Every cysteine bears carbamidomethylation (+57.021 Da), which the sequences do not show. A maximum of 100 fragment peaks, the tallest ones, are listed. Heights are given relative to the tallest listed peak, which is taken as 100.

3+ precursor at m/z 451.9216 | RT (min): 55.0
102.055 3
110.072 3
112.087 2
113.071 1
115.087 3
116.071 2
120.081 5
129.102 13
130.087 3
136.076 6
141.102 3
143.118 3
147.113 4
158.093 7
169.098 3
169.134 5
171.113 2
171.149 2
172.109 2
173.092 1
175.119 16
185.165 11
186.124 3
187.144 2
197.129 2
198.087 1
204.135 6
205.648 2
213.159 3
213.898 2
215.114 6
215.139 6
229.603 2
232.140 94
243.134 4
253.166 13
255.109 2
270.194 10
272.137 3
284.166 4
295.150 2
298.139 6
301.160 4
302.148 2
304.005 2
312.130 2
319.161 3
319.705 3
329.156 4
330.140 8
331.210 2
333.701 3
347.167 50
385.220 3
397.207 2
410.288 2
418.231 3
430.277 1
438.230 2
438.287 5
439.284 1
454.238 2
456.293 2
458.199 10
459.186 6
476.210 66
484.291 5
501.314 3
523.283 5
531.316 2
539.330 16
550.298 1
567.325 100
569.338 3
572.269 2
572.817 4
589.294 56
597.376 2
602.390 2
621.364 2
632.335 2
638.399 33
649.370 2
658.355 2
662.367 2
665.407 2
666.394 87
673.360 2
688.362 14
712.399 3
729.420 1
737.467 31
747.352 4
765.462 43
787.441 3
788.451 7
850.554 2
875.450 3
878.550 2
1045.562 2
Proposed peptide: LRPAEVVIEN(deam)GR, probability 0.99
Mods: deamidation on N10
Formula: C58H100N18O19
Calculated mass: 1352.7412 Da
Matched intensity: 82%
Bond coverage: 9 of 11
Protein's organism: Helicobacter cinaedi
Measured neutral mass: 1352.743 Da
Assignments: 567.325 b5 | 232.140 y2 | 666.394 b6 | 476.210 y4 | 589.294 y5 | 347.167 y3 | 765.462 b7 | 638.399 a6 | 737.467 a7 | 175.119 y1 | 539.330 a5 | 688.362 y6 | 253.166 b2-NH3 | 185.165 int. VI-CO | 458.199 y4-H2O | 270.194 b2 | 330.140 y3-NH3 | 158.093 y1-NH3 | 215.114 y2-NH3 | 459.186 y4-NH3 | 298.139 int. PAE | 215.139 int. IE-CO | 438.287 b4 | 243.134 int. IE | 329.156 y3-H2O | 284.166 b5++ | 333.701 b6++ | 102.055 imm. E | 141.102 int. PA-CO | 213.159 int. VI | 169.098 int. PA | 850.554 a8 | 112.087 imm. R-NH3 | 295.150 y5++ | 878.550 b8 | 397.207 int. PAEV | 229.603 y4-H2O++ | 410.288 a4 | 454.238 int. RPAE | 572.269 y5-NH3 | 649.370 b6-NH3 | 550.298 b5-NH3

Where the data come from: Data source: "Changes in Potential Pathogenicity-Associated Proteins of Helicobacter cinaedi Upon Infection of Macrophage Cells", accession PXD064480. Origin (species): Helicobacter cinaedi CCUG 18818 = ATCC BAA-847. Recorded for this sample: strain: ATCC BAA-847. Digestion protease: trypsin. The peptides were measured on Q Exactive HF.